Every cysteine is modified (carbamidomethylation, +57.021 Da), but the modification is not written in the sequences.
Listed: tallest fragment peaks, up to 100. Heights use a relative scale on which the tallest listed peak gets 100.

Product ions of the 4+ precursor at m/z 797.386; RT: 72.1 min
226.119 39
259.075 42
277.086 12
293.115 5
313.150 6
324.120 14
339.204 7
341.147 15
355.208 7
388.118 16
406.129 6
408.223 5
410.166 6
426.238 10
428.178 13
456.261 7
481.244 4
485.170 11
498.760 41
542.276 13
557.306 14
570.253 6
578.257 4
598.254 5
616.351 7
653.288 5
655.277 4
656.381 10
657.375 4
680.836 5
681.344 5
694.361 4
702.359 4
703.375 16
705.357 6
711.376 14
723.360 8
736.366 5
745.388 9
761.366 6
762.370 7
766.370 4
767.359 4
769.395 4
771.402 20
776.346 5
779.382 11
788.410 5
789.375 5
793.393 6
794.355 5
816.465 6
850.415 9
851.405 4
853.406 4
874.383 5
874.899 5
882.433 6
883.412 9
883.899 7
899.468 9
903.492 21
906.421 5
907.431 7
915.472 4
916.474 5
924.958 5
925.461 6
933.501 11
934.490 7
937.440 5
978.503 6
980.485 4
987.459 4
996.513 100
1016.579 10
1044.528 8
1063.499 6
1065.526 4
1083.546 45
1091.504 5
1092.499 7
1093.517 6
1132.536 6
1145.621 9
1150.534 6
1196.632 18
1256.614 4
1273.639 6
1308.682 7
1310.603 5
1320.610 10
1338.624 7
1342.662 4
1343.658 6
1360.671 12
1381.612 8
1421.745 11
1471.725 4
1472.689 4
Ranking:
1. EM(+15.99)EPLGWIHTQPNESPQLSPQDVTTHAK (prob. 0.99)
Modified residues: oxidation on M2; Elemental formula: C138H212N38O47S; Matched intensity: 58%; Backbone bonds with an ion: 13 of 27; Source protein: Pre-mRNA-processing-splicing factor 8 (PRPF8, Q6P2Q9); Protein positions: 2171-2198; Organism: Homo sapiens; Neutral mass: 3185.515 Da
Interpreted peaks:
| m/z | ion |
|---|---|
| 226.119 | int. QP |
| 259.075 | b2-18 |
| 277.086 | b2 |
| 313.150 | int. SPQ |
| 339.204 | int. PQL |
| 341.147 | int. PNE |
| 355.208 | y3 |
| 388.118 | b3-18 |
| 406.129 | b3 |
| 426.238 | int. SPQL |
| 428.178 | int. PNES |
| 456.261 | y4 |
| 485.170 | b4-18 |
| 498.760 | y9^2 |
| 542.276 | y10^2 |
| 557.306 | y5 |
| 598.254 | b5-18 |
| 653.288 | int. PNESPQ |
| 655.277 | b6-18 |
| 656.381 | y6 |
| 711.376 | y13^2 |
| 771.402 | y7 |
| 882.433 | y8-17 |
| 899.468 | y8 |
| 924.958 | y17^2 |
| 925.461 | y17^2 13C |
| 978.503 | y9-18 |
| 980.485 | y18-17^2 |
| 996.513 | y9 |
| 1065.526 | y10-18 |
| 1083.546 | y10 |
| 1091.504 | b9-18 |
| 1196.632 | y11 |
| 1320.610 | b11-18 |
| 1338.624 | b11 |
| 1421.745 | y13 |

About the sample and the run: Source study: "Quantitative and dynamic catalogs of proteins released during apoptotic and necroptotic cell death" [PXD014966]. Sample species: Homo sapiens. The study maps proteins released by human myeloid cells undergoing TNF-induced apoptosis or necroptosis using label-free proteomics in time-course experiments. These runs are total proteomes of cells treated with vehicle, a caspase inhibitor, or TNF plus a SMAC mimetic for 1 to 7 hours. Urea denaturation and sonication, DTT reduction, iodoacetamide alkylation, LysC/trypsin overnight digestion, C18 StageTip cleanup; label-free LC-MS/MS on Orbitrap instruments. Proteolytic enzyme: trypsin. These are HCD spectra.